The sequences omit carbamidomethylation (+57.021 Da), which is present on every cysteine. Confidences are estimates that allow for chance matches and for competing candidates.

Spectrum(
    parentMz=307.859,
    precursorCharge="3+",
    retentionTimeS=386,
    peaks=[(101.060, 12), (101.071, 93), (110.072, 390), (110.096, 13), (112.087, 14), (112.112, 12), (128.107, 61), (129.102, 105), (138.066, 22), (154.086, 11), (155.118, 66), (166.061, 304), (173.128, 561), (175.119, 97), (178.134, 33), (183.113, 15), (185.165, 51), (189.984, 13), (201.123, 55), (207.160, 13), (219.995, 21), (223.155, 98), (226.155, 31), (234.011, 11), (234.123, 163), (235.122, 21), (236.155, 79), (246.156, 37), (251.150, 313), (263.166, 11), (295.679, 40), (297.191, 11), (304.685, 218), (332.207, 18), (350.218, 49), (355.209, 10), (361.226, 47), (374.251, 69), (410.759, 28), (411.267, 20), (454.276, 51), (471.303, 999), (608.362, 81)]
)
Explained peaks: 175.119 y1 +R, 246.156 y2 +A, 374.251 y3 +K, 471.303 y4 +P, 236.155 y4(2+), 608.362 y5 +H, 304.685 y5(2+), 361.226 y6(2+) +I, 410.759 y7(2+) +V, 201.123 b2 +TV, 454.276 y4-NH3, 183.113 b2-H2O, 173.128 a2, 223.155 int. IH-CO, 226.155 int. PK, 251.150 int. IH, 297.191 int. PKA, 350.218 int. VIH, 110.072 imm. H, 112.087 imm. R-NH3
Likeliest peptide: TVIHPKAR
Match probability: 99%
Mods: none
Calculated mass: 920.5556 Da
Matched intensity: 74%
Source protein: Dynactin subunit 6 (DCTN6, O00399)

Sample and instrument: The sample analysed here came from Homo sapiens. The sample: material: ejaculated spermatozoa. The protease used was trypsin. Acquired with HCD fragmentation.